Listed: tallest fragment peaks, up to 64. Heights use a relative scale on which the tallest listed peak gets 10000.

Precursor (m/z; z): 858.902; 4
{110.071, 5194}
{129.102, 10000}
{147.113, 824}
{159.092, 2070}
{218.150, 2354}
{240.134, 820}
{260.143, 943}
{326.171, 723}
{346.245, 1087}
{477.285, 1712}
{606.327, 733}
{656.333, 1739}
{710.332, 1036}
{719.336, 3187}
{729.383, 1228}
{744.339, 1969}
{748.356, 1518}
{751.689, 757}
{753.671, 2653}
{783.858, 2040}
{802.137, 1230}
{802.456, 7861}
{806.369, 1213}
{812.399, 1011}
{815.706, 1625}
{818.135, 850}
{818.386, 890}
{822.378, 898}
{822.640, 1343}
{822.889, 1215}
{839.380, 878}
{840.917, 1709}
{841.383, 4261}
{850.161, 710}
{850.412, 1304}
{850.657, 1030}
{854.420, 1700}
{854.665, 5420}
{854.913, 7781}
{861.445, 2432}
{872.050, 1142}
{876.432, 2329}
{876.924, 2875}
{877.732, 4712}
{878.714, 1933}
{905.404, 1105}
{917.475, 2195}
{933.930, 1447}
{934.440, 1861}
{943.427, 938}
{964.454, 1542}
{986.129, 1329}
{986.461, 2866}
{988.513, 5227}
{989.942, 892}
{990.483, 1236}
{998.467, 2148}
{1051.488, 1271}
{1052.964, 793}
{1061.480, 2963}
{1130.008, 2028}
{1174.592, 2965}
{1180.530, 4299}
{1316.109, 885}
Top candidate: VEDRTFICSEKEEDAGPTNHWADPVEMKAK - firm, 99%
PTMs: none
Formula: C147H226N40O51S2
Theoretical neutral mass: 3431.5762 Da
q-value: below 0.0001
Taxon: Akkermansia muciniphila
Measured neutral mass: 3431.579 Da
Order taken from the database: V1-F6, K11-E12, P17-N19, P24-V25
Labelled peaks:
{110.071, 5194} = imm H
{129.102, 10000} = y1-H2O
{147.113, 824} = y1
{159.092, 2070} = imm W
{218.150, 2354} = y2
{240.134, 820} = none
{260.143, 943} = internal-MK
{326.171, 723} = internal-PVE
{346.245, 1087} = y3
{477.285, 1712} = y4
{606.327, 733} = y5
{656.333, 1739} = y11++
{710.332, 1036} = b12-H2O++
{719.336, 3187} = b12++
{729.383, 1228} = none
{744.339, 1969} = none
{748.356, 1518} = b6
{751.689, 757} = y20+++
{753.671, 2653} = b20+++
{783.858, 2040} = b13++
{802.137, 1230} = none
{802.456, 7861} = y7
{806.369, 1213} = none
{812.399, 1011} = y14++
{815.706, 1625} = b21+++
{818.135, 850} = none
{818.386, 890} = none
{822.378, 898} = none
{822.640, 1343} = none
{822.889, 1215} = none
{839.380, 878} = b22+++
{840.917, 1709} = y15++
{841.383, 4261} = b14++
{850.161, 710} = none
{850.412, 1304} = none
{850.657, 1030} = none
{854.420, 1700} = none
{854.665, 5420} = none
{854.913, 7781} = none
{861.445, 2432} = b7
{872.050, 1142} = none
{876.432, 2329} = y16++
{876.924, 2875} = none
{877.732, 4712} = none
{878.714, 1933} = none
{905.404, 1105} = b16++
{917.475, 2195} = y8
{933.930, 1447} = none
{934.440, 1861} = none
{943.427, 938} = none
{964.454, 1542} = b8
{986.129, 1329} = none
{986.461, 2866} = none
{988.513, 5227} = y9
{989.942, 892} = y18-NH3++
{990.483, 1236} = none
{998.467, 2148} = y18++
{1051.488, 1271} = b9
{1052.964, 793} = b19-NH3++
{1061.480, 2963} = b19++
{1130.008, 2028} = b20++
{1174.592, 2965} = y10
{1180.530, 4299} = b10
{1316.109, 885} = none

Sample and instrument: The sample is from Akkermansia muciniphila ATCC BAA-835. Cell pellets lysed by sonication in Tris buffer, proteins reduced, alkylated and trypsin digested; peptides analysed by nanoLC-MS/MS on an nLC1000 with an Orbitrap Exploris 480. Conditions of this sample: strain: MucT (ATCC BAA-835); material: cells; medium: basal medium; treatment: vehicle control; time: 21 h. Digested with trypsin. Run on Orbitrap Exploris 480, fragmented with HCD.